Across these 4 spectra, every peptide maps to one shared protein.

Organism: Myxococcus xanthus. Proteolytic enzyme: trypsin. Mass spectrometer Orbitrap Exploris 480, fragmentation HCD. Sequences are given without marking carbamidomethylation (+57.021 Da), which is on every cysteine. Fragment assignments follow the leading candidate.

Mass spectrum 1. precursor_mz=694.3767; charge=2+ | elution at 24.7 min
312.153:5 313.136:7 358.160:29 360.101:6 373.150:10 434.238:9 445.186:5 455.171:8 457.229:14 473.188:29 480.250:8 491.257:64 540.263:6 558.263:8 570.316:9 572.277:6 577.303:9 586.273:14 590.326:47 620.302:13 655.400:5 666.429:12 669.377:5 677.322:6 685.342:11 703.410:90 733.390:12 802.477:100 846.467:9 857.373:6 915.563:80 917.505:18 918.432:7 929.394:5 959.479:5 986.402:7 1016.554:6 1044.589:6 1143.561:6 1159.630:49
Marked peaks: 434.24 (y4), 491.26 (y5 +G), 590.33 (y6 +V), 703.41 (y7 +L), 802.48 (y8 +V), 915.56 (y9 +I), 1159.63 (y11 +N[Deamidated]E), 473.19 (b4), 586.27 (b5 +I), 685.34 (b6 +V), 358.16 (internal LN[Deamidated]E), 457.23 (internal N[Deamidated]EIV)
Proposed sequence: DLN[Deamidated]EIVLVGGTTR (near certain, 98%)

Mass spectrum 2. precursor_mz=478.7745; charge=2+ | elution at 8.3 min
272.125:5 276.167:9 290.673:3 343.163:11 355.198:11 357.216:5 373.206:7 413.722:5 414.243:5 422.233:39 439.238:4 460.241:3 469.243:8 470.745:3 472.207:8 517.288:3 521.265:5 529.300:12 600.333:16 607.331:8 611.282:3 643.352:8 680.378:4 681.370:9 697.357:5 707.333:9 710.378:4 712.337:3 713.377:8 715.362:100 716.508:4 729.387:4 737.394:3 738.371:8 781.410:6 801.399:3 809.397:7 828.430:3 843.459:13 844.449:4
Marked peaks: 373.21 (y3 +EPK), 529.30 (y5 +GV), 600.33 (y6 +A), 715.36 (y7 +D), 843.46 (y8 +K), 422.23 (y8^2), 357.22 (b3 +LKD), 713.38 (b7), 355.20 (y3-H2O), 697.36 (y7-H2O), 413.72 (y8-NH3^2), 343.16 (internal DAGV)
Proposed sequence: LKDAGVEPK (near certain, 99%)

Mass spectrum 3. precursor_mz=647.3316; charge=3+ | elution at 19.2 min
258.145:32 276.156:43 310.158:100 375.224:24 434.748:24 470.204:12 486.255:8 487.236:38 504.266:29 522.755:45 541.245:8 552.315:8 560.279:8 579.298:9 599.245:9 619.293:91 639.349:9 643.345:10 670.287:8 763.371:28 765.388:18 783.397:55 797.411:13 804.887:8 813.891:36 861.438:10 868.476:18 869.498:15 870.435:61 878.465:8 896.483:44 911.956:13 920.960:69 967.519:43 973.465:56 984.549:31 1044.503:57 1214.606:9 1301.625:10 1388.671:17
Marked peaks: 276.16 (y2 +EK), 375.22 (y3 +V), 504.27 (y4 +E), 619.29 (y5 +D), 973.47 (y6 +K[Biotin]), 487.24 (y6^2), 1044.50 (y7 +A), 522.76 (y7^2), 579.30 (y8^2 +L), 1214.61 (y9 +G), 1388.67 (y11 +SS), 763.37 (y12^2 +H), 813.89 (y13^2 +T), 870.44 (y14^2 +I), 920.96 (y15^2 +T), 552.32 (b5), 639.35 (b6 +S), 783.40 (b8 +SG), 896.48 (b9 +L), 967.52 (b10 +A), 258.15 (y2-H2O), 486.26 (y4-H2O), 804.89 (y13-H2O^2), 861.44 (y14-H2O^2), 911.96 (y15-H2O^2), 765.39 (b8-H2O), 878.47 (b9-H2O), 470.20 (internal K[Biotin]D), 541.25 (internal AK[Biotin]D), 599.25 (internal K[Biotin]DE), 670.29 (internal AK[Biotin]DE)
Proposed sequence: VTITHSSGLAK[Biotin]DEVEK (very likely, 90%)

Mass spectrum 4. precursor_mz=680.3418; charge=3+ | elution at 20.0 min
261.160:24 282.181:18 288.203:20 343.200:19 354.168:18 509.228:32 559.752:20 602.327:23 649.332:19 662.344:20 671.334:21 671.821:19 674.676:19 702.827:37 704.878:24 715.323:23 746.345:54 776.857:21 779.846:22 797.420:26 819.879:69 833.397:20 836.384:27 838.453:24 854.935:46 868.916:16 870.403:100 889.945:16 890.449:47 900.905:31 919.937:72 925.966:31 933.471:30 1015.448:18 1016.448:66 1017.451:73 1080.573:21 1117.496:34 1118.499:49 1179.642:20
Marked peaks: 602.33 (y5), 838.45 (y7 +HV), 1080.57 (y9 +EI), 1179.64 (y10 +V), 704.88 (y12^2 +TQ), 797.42 (y14^2 +GQ), 854.94 (y15^2 +D), 890.45 (y16^2 +A), 925.97 (y17^2 +A), 674.68 (precursor-NH3^3)
Proposed sequence: STAADGQTQVEIHVLQGER (near certain, 99%)

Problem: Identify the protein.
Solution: Chaperone protein DnaK (dnaK, A0AAE6KSK2).

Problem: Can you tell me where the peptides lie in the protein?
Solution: LKDAGVEPK (317-325), DLNEIVLVGGTTR (326-338), STAADGQTQVEIHVLQGER (420-438), VTITHSSGLAKDEVEK (492-507).

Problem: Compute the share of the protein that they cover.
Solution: Of the 636 residues in the protein, the peptides cover 57, or 9%.